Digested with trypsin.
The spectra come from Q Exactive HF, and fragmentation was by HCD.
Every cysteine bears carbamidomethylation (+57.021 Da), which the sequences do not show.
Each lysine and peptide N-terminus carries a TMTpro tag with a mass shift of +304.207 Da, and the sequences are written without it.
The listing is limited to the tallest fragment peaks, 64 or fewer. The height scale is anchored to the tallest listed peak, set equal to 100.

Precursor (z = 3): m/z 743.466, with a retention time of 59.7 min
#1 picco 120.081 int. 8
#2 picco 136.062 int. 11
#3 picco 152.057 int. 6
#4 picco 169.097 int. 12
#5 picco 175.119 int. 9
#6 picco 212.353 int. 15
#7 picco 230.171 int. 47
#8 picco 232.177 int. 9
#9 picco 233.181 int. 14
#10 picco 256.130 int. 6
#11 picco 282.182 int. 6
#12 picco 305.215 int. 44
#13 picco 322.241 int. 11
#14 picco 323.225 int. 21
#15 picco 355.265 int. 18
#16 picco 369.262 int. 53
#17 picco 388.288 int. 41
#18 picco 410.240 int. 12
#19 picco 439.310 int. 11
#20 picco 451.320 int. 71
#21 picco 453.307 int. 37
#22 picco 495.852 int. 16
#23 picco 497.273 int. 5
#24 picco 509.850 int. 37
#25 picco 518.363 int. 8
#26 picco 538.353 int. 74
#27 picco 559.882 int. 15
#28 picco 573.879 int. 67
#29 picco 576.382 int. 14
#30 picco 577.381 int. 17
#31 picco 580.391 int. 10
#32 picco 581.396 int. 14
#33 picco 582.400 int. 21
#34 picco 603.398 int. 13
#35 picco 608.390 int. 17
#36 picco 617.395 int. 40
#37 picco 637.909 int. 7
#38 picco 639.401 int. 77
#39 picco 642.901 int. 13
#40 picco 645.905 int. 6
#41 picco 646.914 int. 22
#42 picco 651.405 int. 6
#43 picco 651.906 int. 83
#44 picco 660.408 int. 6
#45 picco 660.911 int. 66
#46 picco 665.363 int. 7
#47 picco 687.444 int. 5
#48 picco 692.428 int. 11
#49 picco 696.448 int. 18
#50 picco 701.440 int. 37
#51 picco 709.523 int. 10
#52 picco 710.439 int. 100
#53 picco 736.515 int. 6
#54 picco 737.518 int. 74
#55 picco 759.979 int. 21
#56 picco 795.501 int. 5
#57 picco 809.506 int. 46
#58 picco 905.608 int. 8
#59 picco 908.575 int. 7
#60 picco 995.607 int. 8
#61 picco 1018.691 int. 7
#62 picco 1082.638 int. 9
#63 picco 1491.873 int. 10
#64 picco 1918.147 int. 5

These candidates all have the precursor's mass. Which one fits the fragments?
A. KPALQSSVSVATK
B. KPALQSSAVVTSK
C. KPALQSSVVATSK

C
b and y ions matched in the spectrum: 16 for A, 17 for B and 20 for C.

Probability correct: 99%
Assigned peaks:
ion	m/z
internal PA	169.10
internal PAL	282.18
intact tag	305.22
b1++	369.26
internal PALQ	410.24
y1	451.32
b3++	453.31
internal PALQS	497.27
b4++	509.85
y2	538.35
b5++	573.88
b6-H2O++	608.39
b6++	617.40
y3	639.40
b7-H2O++	651.91
b7++	660.91
y4-H2O	692.43
b8-H2O++	701.44
a1	709.52
y4	710.44
b1	737.52
b9++	759.98
b10++	795.50
y5	809.51
b3	905.61
y6	908.58
y7	995.61
b4	1018.69
y8	1082.64
y12	1491.87